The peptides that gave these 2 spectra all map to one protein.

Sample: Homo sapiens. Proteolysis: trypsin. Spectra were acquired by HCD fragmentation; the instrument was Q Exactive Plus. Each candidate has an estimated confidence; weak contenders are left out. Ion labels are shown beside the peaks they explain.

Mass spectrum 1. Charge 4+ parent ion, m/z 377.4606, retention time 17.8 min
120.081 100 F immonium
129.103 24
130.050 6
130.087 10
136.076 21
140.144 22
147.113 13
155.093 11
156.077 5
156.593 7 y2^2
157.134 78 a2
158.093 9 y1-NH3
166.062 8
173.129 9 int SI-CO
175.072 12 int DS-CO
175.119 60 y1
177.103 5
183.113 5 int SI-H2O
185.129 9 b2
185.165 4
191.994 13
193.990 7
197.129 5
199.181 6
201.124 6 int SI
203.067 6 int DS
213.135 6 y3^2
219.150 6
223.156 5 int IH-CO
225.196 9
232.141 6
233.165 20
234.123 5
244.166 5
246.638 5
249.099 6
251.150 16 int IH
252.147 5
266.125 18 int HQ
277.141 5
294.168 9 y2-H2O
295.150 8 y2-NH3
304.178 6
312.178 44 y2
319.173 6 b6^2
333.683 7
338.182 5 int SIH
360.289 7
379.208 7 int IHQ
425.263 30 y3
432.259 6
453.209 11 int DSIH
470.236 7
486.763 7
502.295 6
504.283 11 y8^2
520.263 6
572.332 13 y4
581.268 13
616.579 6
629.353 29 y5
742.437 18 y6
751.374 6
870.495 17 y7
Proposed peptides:
#1 AIDSIHQLGFIHR 99%

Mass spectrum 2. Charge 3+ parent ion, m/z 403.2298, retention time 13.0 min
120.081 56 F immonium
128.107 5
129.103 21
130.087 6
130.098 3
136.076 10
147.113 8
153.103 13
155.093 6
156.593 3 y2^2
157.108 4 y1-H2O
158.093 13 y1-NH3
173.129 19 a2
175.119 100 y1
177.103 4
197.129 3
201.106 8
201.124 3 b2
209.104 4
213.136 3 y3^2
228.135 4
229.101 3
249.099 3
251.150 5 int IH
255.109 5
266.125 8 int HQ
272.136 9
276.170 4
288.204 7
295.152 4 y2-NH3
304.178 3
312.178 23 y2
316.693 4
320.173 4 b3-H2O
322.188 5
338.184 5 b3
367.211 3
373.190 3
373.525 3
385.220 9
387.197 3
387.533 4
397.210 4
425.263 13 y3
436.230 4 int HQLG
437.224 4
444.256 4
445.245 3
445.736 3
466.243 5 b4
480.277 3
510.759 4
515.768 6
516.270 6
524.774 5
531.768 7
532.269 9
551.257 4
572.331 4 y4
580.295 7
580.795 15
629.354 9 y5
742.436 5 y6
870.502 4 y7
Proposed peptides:
#1 SIHQLGFIHR 99%

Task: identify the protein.
Serine/threonine-protein kinase 38 (STK38, Q15208).

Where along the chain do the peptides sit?
AIDSIHQLGFIHR (199-211), SIHQLGFIHR (202-211).

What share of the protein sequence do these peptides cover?
Residues covered: 13; residues in the protein: 465; coverage: 3%.